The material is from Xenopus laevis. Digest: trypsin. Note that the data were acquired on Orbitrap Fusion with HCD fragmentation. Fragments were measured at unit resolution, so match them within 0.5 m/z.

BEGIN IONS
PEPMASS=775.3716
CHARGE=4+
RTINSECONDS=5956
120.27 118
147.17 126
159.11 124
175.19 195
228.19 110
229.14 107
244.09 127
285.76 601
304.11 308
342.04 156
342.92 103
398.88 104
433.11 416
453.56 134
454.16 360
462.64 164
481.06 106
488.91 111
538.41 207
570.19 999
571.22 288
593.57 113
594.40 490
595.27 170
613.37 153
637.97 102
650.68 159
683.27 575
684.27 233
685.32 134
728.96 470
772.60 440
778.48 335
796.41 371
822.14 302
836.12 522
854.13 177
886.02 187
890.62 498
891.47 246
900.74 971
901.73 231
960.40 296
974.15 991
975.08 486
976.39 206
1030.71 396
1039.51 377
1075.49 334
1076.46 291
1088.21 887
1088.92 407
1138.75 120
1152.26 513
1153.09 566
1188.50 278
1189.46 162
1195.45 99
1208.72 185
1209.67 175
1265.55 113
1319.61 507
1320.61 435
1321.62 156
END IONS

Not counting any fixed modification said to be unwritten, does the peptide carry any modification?
No, none to report.

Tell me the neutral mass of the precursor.
Taking the proton mass 1.00728 off the m/z and then multiplying by 4 gives 3097.457 Da.

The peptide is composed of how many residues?
Residues: 25.

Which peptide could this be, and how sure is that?
1. VQNRDGEFELMHVDEFIDQLLHEER: 99%

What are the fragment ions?
y1 175.19
y2 304.11
y3 433.11
y4 570.19
y4^2+ 285.76
y5 683.27
y6 796.41
y6^2+ 398.88
y7^2+ 462.64
y8 1039.51
y12^2+ 772.60
y13^2+ 822.14
y14^2+ 890.62
y15^3+ 637.97
b2 228.19
b5 613.37
b9 1075.49
b9^2+ 538.41
b10 1188.50
b11 1319.61
b12^2+ 728.96
b13^2+ 778.48
b14^2+ 836.12
b15^2+ 900.74
b16^2+ 974.15
b17^2+ 1030.71
b18^2+ 1088.21
b19^2+ 1152.26
b20^2+ 1208.72
b21^2+ 1265.55
b3 or y5^2+ 342.04
y4 13C 571.22
y5 13C 684.27
b10 13C 1189.46
b11 13C 1320.61

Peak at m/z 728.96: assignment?
m/z: 728.96 | Ion: b12^2+ | Description: the first 12 residues (VQNRDGEFELMH), charge 2+

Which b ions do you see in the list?
b2, b5, b9, b10, b11, b12, b13, b14, b15, b16, b17, b18, b19, b20 and b21.

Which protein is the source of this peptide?
Pre-mRNA-splicing factor 38A (prpf38a, Q4FZQ6), residues 132 to 156 (shared; other genes: 3).

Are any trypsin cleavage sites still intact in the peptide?
1, namely after R4.